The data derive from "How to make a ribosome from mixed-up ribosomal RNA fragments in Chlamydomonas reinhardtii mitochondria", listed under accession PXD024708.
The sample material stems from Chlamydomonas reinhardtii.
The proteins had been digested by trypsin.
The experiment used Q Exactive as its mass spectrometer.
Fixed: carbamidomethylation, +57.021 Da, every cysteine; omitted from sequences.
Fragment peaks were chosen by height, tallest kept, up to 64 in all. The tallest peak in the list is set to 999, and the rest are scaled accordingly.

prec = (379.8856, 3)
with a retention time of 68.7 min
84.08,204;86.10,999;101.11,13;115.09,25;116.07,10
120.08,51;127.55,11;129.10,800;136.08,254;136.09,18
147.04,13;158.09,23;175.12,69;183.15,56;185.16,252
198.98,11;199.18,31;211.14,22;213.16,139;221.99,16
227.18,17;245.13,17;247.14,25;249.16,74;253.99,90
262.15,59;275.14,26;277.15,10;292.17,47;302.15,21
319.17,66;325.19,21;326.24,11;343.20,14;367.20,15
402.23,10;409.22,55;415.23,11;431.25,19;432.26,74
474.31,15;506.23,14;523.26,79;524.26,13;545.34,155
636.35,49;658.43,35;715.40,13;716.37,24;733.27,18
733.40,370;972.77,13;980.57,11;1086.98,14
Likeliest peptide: LYKPLNFSR
P(correct): 99%
Mods: none; Formula: C54H84N14O13; Calculated monoisotopic mass: 1136.6342 Da; Mass error: +0.7 ppm; Share of listed intensity explained: 56%; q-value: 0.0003; Species: Chlamydomonas reinhardtii; Precursor neutral mass: 1136.635 Da
Ion assignments: 175.12 is y1; 262.15 is y2; 409.22 is y3; 523.26 is y4; 636.35 is y5; 733.40 is y6; 367.20 is y6^2; 431.25 is y7^2; 277.15 is b2; 158.09 is y1-NH3; 245.13 is y2-NH3; 506.23 is y4-NH3; 716.37 is y6-NH3; 249.16 is a2; 183.15 is int. PL-CO; 211.14 is int. PL; 292.17 is int. YK; 325.19 is int. PLN; 84.08 is Imm-K-NH3; 86.10 is Imm-L/I; 101.11 is Imm-K; 120.08 is Imm-F; 136.08 is Imm-Y